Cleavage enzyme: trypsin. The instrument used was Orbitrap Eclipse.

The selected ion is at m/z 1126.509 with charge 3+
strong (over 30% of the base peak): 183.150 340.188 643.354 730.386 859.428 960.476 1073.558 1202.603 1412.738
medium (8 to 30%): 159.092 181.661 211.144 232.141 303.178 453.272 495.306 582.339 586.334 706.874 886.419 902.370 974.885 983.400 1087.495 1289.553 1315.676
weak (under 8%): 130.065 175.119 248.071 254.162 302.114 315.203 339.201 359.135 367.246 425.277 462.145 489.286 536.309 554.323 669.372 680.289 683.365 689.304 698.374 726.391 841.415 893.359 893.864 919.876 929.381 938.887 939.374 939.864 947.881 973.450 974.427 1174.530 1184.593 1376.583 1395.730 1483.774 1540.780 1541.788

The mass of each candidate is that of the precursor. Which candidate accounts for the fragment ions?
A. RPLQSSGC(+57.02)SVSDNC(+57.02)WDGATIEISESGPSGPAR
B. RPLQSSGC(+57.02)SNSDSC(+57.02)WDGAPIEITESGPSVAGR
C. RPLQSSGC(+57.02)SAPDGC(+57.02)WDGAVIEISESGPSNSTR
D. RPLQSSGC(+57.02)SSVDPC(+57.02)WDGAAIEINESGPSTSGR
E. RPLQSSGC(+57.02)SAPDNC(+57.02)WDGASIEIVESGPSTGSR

Choice B, RPLQSSGC(+57.02)SNSDSC(+57.02)WDGAPIEITESGPSVAGR. b and y ions matched: 9 for A, 30 for B, 9 for C, 10 for D and 9 for E.

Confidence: confident
Labelled peaks:
* 175.119 = y1
* 232.141 = y2
* 303.178 = y3
* 489.286 = y5
* 586.334 = y6
* 643.354 = y7
* 730.386 = y8
* 859.428 = y9
* 960.476 = y10
* 1073.558 = y11
* 1202.603 = y12
* 1315.676 = y13
* 1412.738 = y14
* 706.874 = y14^2
* 1483.774 = y15
* 1540.780 = y16
* 254.162 = b2
* 367.246 = b3
* 495.306 = b4
* 582.339 = b5
* 669.372 = b6
* 726.391 = b7
* 886.419 = b8
* 973.450 = b9
* 1087.495 = b10
* 1174.530 = b11
* 1289.553 = b12
* 1376.583 = b13
* 947.881 = b17^2
* 983.400 = b18^2
* 841.415 = y9-H2O
* 1184.593 = y12-H2O
* 1395.730 = y14-NH3
* 680.289 = b13-NH3^2
* 939.374 = b17-NH3^2
* 974.885 = b18-NH3^2
* 183.150 = int PL-CO
* 211.144 = int PL
* 248.071 = int C(+57.02)S
* 302.114 = int WD
* 339.201 = int PLQ
* 340.188 = int PIE
* 359.135 = int WDG
* 453.272 = int PIEI
* 462.145 = int C(+57.02)WD
* 554.323 = int PIEIT
* 683.365 = int PIEITE
* 159.092 = Imm-W
* 1541.788 = y16 iso1